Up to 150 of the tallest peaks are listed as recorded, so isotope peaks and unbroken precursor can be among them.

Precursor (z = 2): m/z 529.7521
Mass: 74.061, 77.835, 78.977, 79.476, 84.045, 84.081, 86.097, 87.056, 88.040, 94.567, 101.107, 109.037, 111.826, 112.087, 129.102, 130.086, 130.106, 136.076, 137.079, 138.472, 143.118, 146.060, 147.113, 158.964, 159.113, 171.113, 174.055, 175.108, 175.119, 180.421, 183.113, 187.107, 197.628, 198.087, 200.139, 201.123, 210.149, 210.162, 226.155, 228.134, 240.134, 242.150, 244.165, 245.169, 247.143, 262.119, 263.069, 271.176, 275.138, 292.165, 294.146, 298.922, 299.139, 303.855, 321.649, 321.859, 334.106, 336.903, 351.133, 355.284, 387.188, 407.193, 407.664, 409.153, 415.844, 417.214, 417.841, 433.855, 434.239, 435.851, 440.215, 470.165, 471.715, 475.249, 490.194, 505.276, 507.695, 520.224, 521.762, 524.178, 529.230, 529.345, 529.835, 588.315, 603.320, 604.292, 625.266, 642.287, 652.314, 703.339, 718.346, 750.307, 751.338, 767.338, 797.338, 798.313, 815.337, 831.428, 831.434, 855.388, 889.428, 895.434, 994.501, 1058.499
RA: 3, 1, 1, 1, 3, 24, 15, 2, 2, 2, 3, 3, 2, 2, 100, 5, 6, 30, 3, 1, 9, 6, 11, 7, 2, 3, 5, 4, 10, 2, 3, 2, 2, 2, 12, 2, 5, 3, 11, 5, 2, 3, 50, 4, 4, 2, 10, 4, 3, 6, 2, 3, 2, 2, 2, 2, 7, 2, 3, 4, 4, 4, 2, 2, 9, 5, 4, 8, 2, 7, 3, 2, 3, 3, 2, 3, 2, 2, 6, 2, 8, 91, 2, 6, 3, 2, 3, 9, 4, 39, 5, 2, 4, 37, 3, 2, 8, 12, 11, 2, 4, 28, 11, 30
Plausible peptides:
* YKDM(ox)AW(kyn)PK: high
Matched intensity: 55%
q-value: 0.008
Measured neutral mass: 1057.490 Da
Order not fixed by the main ion series: none
Marked peaks: 147.113 y1, 244.165 y2, 434.239 y3, 505.276 y4, 652.314 y5, 767.338 y6, 895.434 y7, 292.165 b2, 407.193 b3, 625.266 b5, 815.337 b6, 129.102 y1-H2O, 130.086 y1-NH3, 226.155 y2-H2O, 417.214 y3-NH3, 588.315 y5-CH4SO, 703.339 y6-CH4SO, 750.307 y6-NH3, 831.434 y7-CH4SO, 275.138 b2-NH3, 751.338 b6-CH4SO, 798.313 b6-NH3, 1058.499 parent, 334.106 int(DM(ox)A), 409.153 int(M(ox)AW(kyn)), 524.178 int(DM(ox)AW(kyn)), 84.081 K-NH3 immonium, 88.040 D immonium, 101.107 K immonium, 136.076 Y immonium, 130.106 y1-H2O 13C, 137.079 Y immonium 13C, 245.169 y2 13C

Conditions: Biological source: Nitrososphaera viennensis EN76. Sample details: strain: EN76; material: membrane fraction; medium: freshwater medium with ammonium chloride and pyruvate; setting: continuous bioreactor culture; extract: n-dodecyl-beta-D-maltoside solubilised membrane proteins, gel bands. Enzymatic digestion was performed using trypsin. Measured on Q Exactive HF. Charge deconvolution was applied to those fragments whose charge was readable.